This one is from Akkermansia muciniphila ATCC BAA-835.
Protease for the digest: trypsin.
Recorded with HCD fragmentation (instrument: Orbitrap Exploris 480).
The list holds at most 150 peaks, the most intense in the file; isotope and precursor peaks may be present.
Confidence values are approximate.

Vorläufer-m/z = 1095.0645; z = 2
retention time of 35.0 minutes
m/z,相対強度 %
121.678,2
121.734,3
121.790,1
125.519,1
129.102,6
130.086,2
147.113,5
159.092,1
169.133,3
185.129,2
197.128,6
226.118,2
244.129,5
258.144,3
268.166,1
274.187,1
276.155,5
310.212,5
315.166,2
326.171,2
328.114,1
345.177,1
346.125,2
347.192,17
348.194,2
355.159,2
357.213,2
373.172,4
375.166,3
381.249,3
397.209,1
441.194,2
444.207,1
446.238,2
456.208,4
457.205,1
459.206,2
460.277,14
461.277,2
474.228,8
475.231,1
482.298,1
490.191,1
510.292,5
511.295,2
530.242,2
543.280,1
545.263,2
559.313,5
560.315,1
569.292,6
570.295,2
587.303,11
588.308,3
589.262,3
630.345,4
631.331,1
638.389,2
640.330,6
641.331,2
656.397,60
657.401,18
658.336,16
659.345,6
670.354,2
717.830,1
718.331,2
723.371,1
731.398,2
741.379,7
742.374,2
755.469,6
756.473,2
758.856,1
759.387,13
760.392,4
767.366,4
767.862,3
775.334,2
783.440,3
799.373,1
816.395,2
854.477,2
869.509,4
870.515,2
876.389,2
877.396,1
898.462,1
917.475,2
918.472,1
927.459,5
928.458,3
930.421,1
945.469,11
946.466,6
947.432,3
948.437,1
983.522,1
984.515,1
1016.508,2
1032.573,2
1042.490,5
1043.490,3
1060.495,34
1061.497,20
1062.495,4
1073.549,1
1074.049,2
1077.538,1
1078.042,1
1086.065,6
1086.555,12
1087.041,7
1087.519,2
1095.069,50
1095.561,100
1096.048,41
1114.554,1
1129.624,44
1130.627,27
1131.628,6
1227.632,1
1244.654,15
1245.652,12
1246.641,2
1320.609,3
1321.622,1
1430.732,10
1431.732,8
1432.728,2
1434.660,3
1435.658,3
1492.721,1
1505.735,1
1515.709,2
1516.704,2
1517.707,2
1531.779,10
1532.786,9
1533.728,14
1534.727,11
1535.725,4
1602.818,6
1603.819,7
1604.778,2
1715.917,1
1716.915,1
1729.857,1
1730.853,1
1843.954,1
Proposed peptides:
1. KDETLATWDPYNVPVIAEK | confident, 99%
Modified residues: none | Elemental formula: C100H153N23O32 | Monoisotopic mass: 2188.1052 Da | Mass error: +4.2 ppm | Backbone bonds with an ion: 15 of 18 | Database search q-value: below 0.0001 | Protein: DNA-directed RNA polymerase subunit beta' (rpoC, B2UQY1) | Neutral mass: 2188.114 Da | Order not shown by the fragments: K1-D2, T4-L5, P14-V15
Fragment assignments:
129.102  y1-H2O
130.086  y1-NH3
147.113  y1
159.092  W immonium
169.133  internal VP-CO
185.129  internal LA
197.128  internal VP
226.118  b2-H2O
244.129  b2
258.144  y2-H2O
276.155  y2
310.212  internal PVI
328.114  internal DET-H2O
345.177  a3
346.125  internal DET
347.192  y3
348.194  y3+i
355.159  b3-H2O
373.172  b3
375.166  internal PYN
381.249  internal PVIA
456.208  b4-H2O
459.206  internal DETL
460.277  y4
461.277  y4+i
490.191  internal DPYN
510.292  internal PVIAE
511.295  internal PVIAE+i
559.313  a5
560.315  a5+i
569.292  b5-H2O
570.295  b5-H2O+i
587.303  b5
588.308  b5+i
630.345  a6
638.389  y6-H2O
640.330  b6-H2O
641.331  b6-H2O+i
656.397  y6
657.401  y6+i
658.336  b6
659.345  b6+i
670.354  internal PYNVPV
717.830  b12(2+)
718.331  b12(2+)+i
731.398  a7
741.379  b7-H2O
755.469  y7
756.473  y7+i
758.856  b13-NH3(2+)
759.387  b7
760.392  b7+i
767.366  b13(2+)
767.862  b13(2+)+i
869.509  y8
870.515  y8+i
917.475  a8
918.472  a8+i
927.459  b8-H2O
928.458  b8-H2O+i
945.469  b8
946.466  b8+i
1032.573  y9
1042.490  b9-H2O
1043.490  b9-H2O+i
1060.495  b9
1061.497  b9+i
1062.495  b9+2i
1086.555  p-NH3(2+)
1129.624  y10
1130.627  y10+i
1131.628  y10+2i
1227.632  y11-NH3
1244.654  y11
1245.652  y11+i
1320.609  b11
1321.622  b11+i
1430.732  y12
1431.732  y12+i
1432.728  y12+2i
1434.660  b12
1435.658  b12+i
1505.735  a13
1515.709  b13-H2O
1516.704  b13-NH3
1517.707  b13-NH3+i
1531.779  y13
1532.786  y13+i
1533.728  b13
1534.727  b13+i
1535.725  b13+2i
1602.818  y14
1603.819  y14+i
1729.857  b15
1730.853  b15+i